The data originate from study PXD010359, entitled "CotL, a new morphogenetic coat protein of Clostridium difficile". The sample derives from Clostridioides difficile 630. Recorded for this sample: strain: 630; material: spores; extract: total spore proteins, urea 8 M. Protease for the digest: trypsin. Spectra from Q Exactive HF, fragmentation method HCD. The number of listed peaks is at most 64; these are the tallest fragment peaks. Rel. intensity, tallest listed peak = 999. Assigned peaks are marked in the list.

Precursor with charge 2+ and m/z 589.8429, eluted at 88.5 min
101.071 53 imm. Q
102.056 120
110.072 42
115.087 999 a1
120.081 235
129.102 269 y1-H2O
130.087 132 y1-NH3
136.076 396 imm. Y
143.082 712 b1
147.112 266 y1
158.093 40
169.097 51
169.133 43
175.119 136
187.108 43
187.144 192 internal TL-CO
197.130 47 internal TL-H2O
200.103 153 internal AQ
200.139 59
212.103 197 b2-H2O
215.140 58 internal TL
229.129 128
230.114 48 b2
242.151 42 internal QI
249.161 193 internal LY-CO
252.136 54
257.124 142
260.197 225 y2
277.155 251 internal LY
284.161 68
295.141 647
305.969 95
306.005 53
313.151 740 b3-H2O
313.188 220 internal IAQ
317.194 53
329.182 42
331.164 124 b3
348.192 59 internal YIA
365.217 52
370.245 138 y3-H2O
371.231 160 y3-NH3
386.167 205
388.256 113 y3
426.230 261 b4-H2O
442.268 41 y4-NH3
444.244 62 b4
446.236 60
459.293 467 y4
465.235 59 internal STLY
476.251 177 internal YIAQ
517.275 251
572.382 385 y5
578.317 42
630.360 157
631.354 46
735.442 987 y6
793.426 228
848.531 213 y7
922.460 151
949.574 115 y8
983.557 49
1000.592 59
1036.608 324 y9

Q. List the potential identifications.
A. (carb)-VSTLYIAQIK (prob. 90%)

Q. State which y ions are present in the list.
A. y1, y2, y3, y4, y5, y6, y7, y8 and y9.

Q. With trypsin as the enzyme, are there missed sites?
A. No missed sites.